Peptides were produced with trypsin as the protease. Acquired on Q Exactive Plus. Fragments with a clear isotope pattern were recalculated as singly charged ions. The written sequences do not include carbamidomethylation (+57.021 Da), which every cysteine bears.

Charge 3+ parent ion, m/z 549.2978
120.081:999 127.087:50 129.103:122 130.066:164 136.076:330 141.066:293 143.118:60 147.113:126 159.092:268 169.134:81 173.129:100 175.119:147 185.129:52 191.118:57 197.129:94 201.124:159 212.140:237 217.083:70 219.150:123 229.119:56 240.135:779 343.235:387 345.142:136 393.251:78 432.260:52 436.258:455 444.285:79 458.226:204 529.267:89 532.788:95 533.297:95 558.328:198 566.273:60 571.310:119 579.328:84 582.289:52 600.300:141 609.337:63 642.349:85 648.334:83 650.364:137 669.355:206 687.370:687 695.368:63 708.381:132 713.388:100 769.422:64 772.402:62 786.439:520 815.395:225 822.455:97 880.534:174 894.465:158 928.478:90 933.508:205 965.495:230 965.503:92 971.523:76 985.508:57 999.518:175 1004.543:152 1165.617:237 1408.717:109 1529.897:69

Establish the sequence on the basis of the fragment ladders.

The precursor ion at m/z 549.2978 carries charge 3+, so its neutral mass is 1644.872 Da.

The y ladder begins at 19.018 (water plus a proton) and is read from the C-terminus:
y1 147.113: +128.095 = K
y3 343.235: +196.122 = possibly P + V (order not shown)
y4 444.285: +101.050 = T
y5 558.328: +114.043 = N
y6 687.370: +129.042 = E
y7 786.439: +99.069 = V
y8 933.508: +147.069 = F
y9 1004.543: +71.035 = A
What remains between the final y ion and the whole peptide (MH+)? 641.34 = a gap, left open

b ladder, starting at 1.007 for a proton, read from the N-terminus:
b2 201.124: +200.117 = possibly L/I + S, or T + V (order not shown)
b4 458.226: +257.102 = possibly A + W, or C(+57.02) + P, or E + Q (order not shown)
b5 571.310: +113.084 = L/I
b6 642.349: +71.039 = A
b7 713.388: +71.039 = A

What the steps support is [gap 200.117][gap 257.102]LAAFVENT[gap 196.122]K; they leave the rest open. Mass does not tell L from I, so L stands for either.

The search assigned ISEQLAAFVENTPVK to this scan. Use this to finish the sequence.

Gap 200.117 -> IS (200.116)
Gap 257.102 -> EQ (257.101)
Gap 196.122 -> PV (196.121)
Peptide mass: 1644.872 Da (calculated).

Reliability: 99%
Labelled peaks:
147.113	y1+
343.235	y3+
444.285	y4+
558.328	y5+
687.370	y6+
786.439	y7+
933.508	y8+
1004.543	y9+
201.124	b2+
458.226	b4+
571.310	b5+
642.349	b6+
713.388	b7+
129.103	y1-H2O+
669.355	y6-H2O+
695.368	b7-H2O+
173.129	a2+
169.134	int(PV-CO)
185.129	int(LA)
197.129	int(PV)
217.083	int(SE)
229.119	int(VE)
345.142	int(SEQ)
120.081	immonium F